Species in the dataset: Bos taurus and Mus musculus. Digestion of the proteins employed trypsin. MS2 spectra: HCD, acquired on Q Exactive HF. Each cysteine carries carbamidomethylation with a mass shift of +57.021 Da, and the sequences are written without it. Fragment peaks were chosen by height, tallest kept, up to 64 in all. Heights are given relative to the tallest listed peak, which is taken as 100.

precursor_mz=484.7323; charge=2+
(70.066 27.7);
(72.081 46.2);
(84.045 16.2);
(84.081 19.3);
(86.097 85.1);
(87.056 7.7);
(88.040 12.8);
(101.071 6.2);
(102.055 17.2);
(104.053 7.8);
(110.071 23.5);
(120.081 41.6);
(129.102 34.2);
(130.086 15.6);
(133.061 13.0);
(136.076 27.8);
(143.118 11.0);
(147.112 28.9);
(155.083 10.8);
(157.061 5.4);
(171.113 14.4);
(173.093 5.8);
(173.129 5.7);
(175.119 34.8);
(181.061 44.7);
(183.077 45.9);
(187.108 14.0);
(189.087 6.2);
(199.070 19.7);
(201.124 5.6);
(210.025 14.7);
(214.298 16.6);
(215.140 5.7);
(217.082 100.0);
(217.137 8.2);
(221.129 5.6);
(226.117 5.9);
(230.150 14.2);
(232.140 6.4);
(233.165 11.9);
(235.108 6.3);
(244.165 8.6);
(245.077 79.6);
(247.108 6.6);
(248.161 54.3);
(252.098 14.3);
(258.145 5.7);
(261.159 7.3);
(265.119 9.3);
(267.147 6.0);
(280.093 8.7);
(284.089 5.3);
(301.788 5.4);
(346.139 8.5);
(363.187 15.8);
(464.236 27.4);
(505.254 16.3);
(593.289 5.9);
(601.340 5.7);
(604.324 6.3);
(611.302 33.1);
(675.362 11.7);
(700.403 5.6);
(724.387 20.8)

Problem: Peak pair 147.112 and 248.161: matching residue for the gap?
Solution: Subtraction gives 101.049, which matches the residue mass of threonine (T) (101.048).

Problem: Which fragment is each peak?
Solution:
mz,ion
84.045,E-18 immonium
84.081,K-17 immonium
86.097,L/I immonium
88.040,a1
102.055,E immonium
120.081,F immonium
129.102,y1-18
130.086,y1-17
147.112,y1
217.082,a2
230.150,y2-18
233.165,internal LF-28
245.077,b2
248.161,y2
261.159,internal LF
363.187,y3
464.236,y4
593.289,y5-18
611.302,y5
724.387,y6

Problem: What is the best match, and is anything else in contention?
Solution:
  DELFTDTK (prob. 99%)